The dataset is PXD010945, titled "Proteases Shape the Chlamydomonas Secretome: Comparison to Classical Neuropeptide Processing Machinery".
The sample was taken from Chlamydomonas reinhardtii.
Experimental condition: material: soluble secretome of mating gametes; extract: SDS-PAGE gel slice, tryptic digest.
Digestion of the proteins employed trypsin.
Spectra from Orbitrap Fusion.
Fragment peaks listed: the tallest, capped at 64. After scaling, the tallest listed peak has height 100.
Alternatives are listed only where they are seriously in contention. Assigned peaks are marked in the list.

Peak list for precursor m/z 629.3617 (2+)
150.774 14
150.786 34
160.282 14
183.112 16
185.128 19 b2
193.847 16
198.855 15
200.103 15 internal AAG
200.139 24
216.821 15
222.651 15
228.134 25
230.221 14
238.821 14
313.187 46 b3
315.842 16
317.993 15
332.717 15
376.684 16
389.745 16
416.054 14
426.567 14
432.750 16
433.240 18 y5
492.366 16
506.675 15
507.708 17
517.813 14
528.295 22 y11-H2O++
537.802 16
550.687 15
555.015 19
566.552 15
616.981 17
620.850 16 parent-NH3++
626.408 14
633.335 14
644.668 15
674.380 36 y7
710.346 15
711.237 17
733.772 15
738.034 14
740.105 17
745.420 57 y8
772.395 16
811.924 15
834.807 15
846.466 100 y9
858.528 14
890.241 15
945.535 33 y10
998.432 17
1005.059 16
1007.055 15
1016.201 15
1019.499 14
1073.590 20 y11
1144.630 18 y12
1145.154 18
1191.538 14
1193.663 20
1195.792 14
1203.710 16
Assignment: IAQVTALQAAGSK (very strong)
Mods: none
Chemical formula: C54H96N16O18
Precursor mass error: -0.0 ppm
Matched intensity: 32%
Cleavages seen: 7 of 12
Organism: Chlamydomonas reinhardtii